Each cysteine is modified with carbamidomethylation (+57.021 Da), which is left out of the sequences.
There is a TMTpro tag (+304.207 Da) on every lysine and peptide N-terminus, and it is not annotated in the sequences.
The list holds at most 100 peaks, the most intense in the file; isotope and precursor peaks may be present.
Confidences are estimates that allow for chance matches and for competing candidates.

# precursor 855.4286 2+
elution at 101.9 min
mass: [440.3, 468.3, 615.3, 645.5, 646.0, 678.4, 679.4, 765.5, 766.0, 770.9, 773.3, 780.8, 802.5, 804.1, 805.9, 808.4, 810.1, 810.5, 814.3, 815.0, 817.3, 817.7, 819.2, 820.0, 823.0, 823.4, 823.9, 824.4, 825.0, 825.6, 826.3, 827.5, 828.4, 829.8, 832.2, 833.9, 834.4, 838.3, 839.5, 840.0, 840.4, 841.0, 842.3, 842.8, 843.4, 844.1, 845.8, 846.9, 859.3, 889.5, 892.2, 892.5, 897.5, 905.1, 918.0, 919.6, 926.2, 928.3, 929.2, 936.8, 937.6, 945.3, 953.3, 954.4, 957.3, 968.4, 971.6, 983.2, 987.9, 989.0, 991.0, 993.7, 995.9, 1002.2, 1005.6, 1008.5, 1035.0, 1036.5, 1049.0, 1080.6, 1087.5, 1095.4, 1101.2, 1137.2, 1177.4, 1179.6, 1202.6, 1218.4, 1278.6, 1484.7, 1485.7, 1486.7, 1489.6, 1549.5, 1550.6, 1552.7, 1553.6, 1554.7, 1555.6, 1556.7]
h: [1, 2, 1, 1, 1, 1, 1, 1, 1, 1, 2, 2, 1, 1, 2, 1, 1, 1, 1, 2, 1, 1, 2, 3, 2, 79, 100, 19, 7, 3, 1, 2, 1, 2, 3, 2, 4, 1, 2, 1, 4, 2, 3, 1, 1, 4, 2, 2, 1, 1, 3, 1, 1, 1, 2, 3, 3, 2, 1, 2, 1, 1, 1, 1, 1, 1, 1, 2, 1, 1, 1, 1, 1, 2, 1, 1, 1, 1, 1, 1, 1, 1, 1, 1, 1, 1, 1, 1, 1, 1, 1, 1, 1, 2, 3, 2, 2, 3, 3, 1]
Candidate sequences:
1. YM[+15.9949]SAVCWLFGR: strong, 90%
Elemental formula: C72[13C]7H117N17[15N]2O19S2; Explained intensity: 1%; Backbone bonds with an ion: 0 of 10; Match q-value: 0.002; Measured neutral mass: 1708.843 Da; Order taken from the database: Y1-R11
Fragment matches: 919.6 = y7-H2O

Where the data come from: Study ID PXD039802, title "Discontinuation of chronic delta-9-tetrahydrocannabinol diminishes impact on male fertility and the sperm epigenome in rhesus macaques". Sampled organism(s): Macaca mulatta. Recorded for this sample: run type: fraction series; material: seminal fluid; mixed conditions: pre-THC, moderate THC, heavy THC and post-discontinuation samples plus pooled reference. Enzyme used for proteolysis: trypsin. The measurements were made on Orbitrap Fusion. Fragment tolerance: 0.5 m/z.